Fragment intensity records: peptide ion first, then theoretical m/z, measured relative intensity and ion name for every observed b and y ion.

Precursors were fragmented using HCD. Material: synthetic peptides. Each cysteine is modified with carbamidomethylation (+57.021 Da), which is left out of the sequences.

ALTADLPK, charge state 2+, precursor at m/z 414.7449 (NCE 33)
(244.166 | 100) = y2
(644.361 | 49) = y6
(185.128 | 21) = b2
(543.314 | 17) = y5
(147.113 | 16) = y1
(357.250 | 15) = y3
(472.277 | 9) = y4
(757.445 | 3) = y7
(286.176 | 2) = b3
(272.160 | 2) = y5^2+

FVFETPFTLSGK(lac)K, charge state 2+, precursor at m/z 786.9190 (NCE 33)
(949.535 | 100) = y8
(247.144 | 47) = b2
(1326.694 | 38) = y11
(1050.583 | 37) = y9
(491.282 | 26) = y4
(1179.626 | 20) = y10
(705.414 | 17) = y6
(604.366 | 15) = y5
(852.483 | 14) = y7
(404.250 | 12) = y3
(394.213 | 9) = b3
(475.271 | 9) = y8^2+
(347.229 | 8) = y2
(147.113 | 7) = y1
(523.255 | 6) = b4
(525.795 | 3) = y9^2+
(624.303 | 2) = b5

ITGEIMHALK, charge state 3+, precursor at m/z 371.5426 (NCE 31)
(147.113 | 100) = y1
(712.417 | 62) = y6
(599.333 | 55) = y5
(500.268 | 52) = y9^2+
(449.744 | 51) = y8^2+
(331.234 | 50) = y3
(260.197 | 48) = y2
(215.139 | 47) = b2
(421.234 | 23) = y7^2+
(468.293 | 21) = y4
(898.482 | 19) = y8
(300.170 | 17) = y5^2+
(841.460 | 17) = y7
(356.712 | 9) = y6^2+
(853.424 | 4) = b8
(401.203 | 3) = b4
(166.121 | 2) = y3^2+

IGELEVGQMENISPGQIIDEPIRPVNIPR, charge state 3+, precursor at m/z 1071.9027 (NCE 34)
(1287.179 | 100) = y23^2+
(951.034 | 77) = y17^2+
(595.854 | 73) = y10^2+
(175.119 | 68) = y1
(300.155 | 60) = b3
(907.518 | 58) = y16^2+
(1194.639 | 45) = y21^2+
(1190.700 | 44) = y10
(531.333 | 34) = y9^2+
(1129.119 | 33) = y20^2+
(272.172 | 27) = y2
(695.420 | 26) = y6
(1007.576 | 25) = y18^2+
(1064.597 | 21) = y19^2+
(171.113 | 20) = b2
(1336.713 | 17) = y24^2+
(413.239 | 14) = b4

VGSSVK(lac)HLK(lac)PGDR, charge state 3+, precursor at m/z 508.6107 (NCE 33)
(444.220 | 100) = y4
(175.119 | 80) = y1
(712.878 | 78) = y12^2+
(894.479 | 60) = y7
(757.420 | 55) = y6
(644.336 | 48) = y5
(157.097 | 43) = b2
(547.801 | 35) = y8^2+
(684.367 | 26) = y11^2+
(447.743 | 26) = y7^2+
(1094.595 | 19) = y8
(640.852 | 17) = y10^2+
(597.336 | 12) = y9^2+
(347.167 | 5) = y3

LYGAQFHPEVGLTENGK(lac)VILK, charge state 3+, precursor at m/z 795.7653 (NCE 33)
(1568.889 | 100) = y14
(1055.071 | 85) = y19^2+
(843.530 | 57) = y7
(147.113 | 52) = y1
(260.197 | 47) = y2
(1073.620 | 45) = y9
(277.155 | 43) = b2
(1136.602 | 35) = y20^2+
(373.281 | 34) = y3
(1243.726 | 33) = y11
(187.144 | 33) = y3^2+
(334.176 | 32) = b3
(972.572 | 31) = y8
(729.487 | 30) = y6
(1199.584 | 29) = b11
(472.349 | 27) = y4
(817.399 | 22) = b7
(1312.668 | 12) = b12
(1342.794 | 12) = y12
(853.478 | 12) = y15^2+
(1142.563 | 11) = b10
(1043.495 | 10) = b9
(672.465 | 8) = y5
(1026.560 | 8) = y18^2+
(1471.837 | 8) = y13
(600.296 | 7) = b11^2+
(1705.948 | 6) = y15
(1186.704 | 6) = y10
(784.948 | 6) = y14^2+
(533.272 | 5) = b5
(405.213 | 4) = b4
(914.452 | 4) = b8
(707.362 | 3) = b13^2+

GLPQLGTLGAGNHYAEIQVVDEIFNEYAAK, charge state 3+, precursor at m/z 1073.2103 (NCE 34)
(1298.626 | 100) = y11
(842.404 | 99) = y7
(452.250 | 73) = y4
(1199.558 | 73) = y10
(396.224 | 57) = b4
(1397.695 | 49) = y12
(218.150 | 47) = y2
(695.336 | 44) = y6
(581.293 | 44) = y5
(1084.531 | 44) = y9
(289.187 | 42) = y3
(955.488 | 41) = y8
(1525.753 | 36) = y13
(147.113 | 34) = y1
(1411.703 | 24) = y26^2+
(171.113 | 21) = b2
(509.308 | 19) = b5
(1838.917 | 17) = y16
(1579.786 | 14) = b16
(1155.556 | 13) = y20^2+

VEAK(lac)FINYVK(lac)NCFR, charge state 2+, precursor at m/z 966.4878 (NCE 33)
(229.118 | 100) = b2
(500.271 | 52) = b4
(300.155 | 43) = b3
(175.119 | 35) = y1
(322.187 | 21) = y2
(647.340 | 17) = b5
(1037.530 | 9) = b8
(760.424 | 5) = b6

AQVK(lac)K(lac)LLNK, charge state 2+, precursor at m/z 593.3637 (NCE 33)
(200.103 | 100) = b2
(986.624 | 80) = y7
(887.556 | 61) = y6
(687.440 | 53) = y5
(261.156 | 40) = y2
(487.324 | 31) = y4
(374.240 | 26) = y3
(147.113 | 18) = y1
(299.171 | 13) = b3
(493.816 | 11) = y7^2+
(444.282 | 9) = y6^2+
(499.287 | 7) = b4
(699.404 | 7) = b5
(812.488 | 5) = b6
(244.166 | 2) = y4^2+

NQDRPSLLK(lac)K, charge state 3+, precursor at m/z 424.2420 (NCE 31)
(147.113 | 100) = y1
(460.313 | 91) = y3
(514.809 | 79) = y8^2+
(347.229 | 77) = y2
(406.206 | 43) = b7^2+
(457.295 | 43) = y7^2+
(573.397 | 21) = y4
(578.838 | 20) = y9^2+
(660.429 | 14) = y5
(243.109 | 12) = b2
(230.660 | 8) = y3^2+
(379.245 | 6) = y6^2+
(287.202 | 2) = y4^2+
(757.482 | 1) = y6
(924.490 | 1) = b8
(698.322 | 1) = b6
(358.136 | 1) = b3

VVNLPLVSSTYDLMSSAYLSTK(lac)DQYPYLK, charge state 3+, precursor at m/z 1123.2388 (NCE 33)
(520.313 | 100) = y4
(313.187 | 79) = b3
(1314.658 | 33) = y10
(926.462 | 25) = y7
(199.144 | 23) = b2
(426.271 | 21) = b4
(260.197 | 21) = y2
(735.476 | 20) = b7
(1227.626 | 16) = y9
(683.376 | 15) = y5
(147.113 | 15) = y1
(1126.578 | 13) = y8
(811.435 | 13) = y6
(1427.742 | 13) = y11
(423.260 | 11) = y3
(1288.678 | 10) = b12
(636.408 | 10) = b6
(1471.723 | 9) = y25^2+
(1590.805 | 8) = y12
(1401.762 | 6) = b13
(523.324 | 6) = b5
(822.508 | 4) = b8
(1835.906 | 3) = y15
(1173.651 | 3) = b11